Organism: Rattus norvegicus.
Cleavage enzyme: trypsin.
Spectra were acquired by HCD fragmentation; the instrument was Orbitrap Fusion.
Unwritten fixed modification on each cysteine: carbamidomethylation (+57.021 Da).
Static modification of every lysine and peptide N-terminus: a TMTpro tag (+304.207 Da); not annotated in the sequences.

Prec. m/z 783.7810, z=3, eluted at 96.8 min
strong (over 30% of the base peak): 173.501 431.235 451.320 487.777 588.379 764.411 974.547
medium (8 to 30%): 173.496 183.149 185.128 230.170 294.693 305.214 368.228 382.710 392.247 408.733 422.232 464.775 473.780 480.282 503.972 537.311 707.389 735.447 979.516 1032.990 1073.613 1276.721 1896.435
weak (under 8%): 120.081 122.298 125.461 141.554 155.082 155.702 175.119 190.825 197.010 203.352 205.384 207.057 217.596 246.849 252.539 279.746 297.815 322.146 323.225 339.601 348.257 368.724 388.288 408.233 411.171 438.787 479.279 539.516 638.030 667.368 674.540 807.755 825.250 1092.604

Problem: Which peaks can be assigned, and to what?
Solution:
F immonium 120.081
y2^2+ 294.693
cleaved tag 305.214
y3^2+ 368.228
b1 392.247
y1 451.320
b2 479.279
y2 588.379
b4 707.389
y3 735.447
b5 764.411
b7 974.547
y5 979.516
b8 1073.613
y6 1092.604
y8 1276.721

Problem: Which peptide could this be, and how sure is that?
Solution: SSLDGPIVLAIEDFHK (very high, 99%)